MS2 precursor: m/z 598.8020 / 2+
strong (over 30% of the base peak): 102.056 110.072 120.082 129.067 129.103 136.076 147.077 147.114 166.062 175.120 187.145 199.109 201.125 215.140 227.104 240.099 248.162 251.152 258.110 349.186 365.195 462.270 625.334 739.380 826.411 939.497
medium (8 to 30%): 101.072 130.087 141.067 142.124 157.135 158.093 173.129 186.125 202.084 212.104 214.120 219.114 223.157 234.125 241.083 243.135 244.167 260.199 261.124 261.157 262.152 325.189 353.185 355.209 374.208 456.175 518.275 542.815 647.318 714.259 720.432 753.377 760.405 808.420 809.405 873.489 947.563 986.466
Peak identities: 175.120 [y1], 262.152 [y2], 349.186 [y3], 462.270 [y4], 625.334 [y5], 739.380 [y6], 826.411 [y7], 939.497 [y8], 258.110 [b2], 158.093 [y1-NH3], 240.099 [b2-H2O], 241.083 [b2-NH3], 353.185 [b3-H2O], 102.056 [a1], 101.072 [imm. Q], 136.076 [imm. Y]
Peptide call: EQLSNYLSSR (prob. 99%)
Molecular formula: C50H81N15O19
Mass error: +5.1 ppm
Bond coverage: 8 of 9
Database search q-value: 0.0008
Organism: Candida albicans
Stretches of unproven order: E1-Q2

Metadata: Derived from Candida albicans. Recorded for this sample: material: isolated mitochondria; extract: FASP trypsin digest. Peptides were produced with trypsin as the protease. Spectra from LTQ Orbitrap Elite, fragmentation method HCD.